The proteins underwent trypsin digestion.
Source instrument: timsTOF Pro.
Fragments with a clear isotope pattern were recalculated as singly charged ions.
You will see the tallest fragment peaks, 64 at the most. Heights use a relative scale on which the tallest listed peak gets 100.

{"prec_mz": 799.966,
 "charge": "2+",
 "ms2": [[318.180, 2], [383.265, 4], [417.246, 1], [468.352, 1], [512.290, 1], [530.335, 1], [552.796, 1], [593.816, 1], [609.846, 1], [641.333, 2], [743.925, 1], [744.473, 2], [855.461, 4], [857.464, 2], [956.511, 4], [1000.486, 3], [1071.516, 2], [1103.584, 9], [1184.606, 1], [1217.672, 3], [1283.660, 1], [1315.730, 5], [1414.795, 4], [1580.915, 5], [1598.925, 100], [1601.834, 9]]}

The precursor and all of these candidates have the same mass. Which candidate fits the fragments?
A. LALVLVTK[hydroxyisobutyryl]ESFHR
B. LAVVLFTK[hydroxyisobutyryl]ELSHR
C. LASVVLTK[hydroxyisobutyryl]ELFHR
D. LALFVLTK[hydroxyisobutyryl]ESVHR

It's B: LAVVLFTK[hydroxyisobutyryl]ELSHR. Count the b and y ions that match: 1 for A, 9 for B, 1 for C and 1 for D.

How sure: 90%
Assigned peaks: 1598.925 is precursor, 1103.584 is y8, 1315.730 is y10, 383.265 is b4, 1414.795 is y11, 956.511 is y7, 855.461 is y6, 641.333 is y5, 744.473 is b7, 512.290 is y4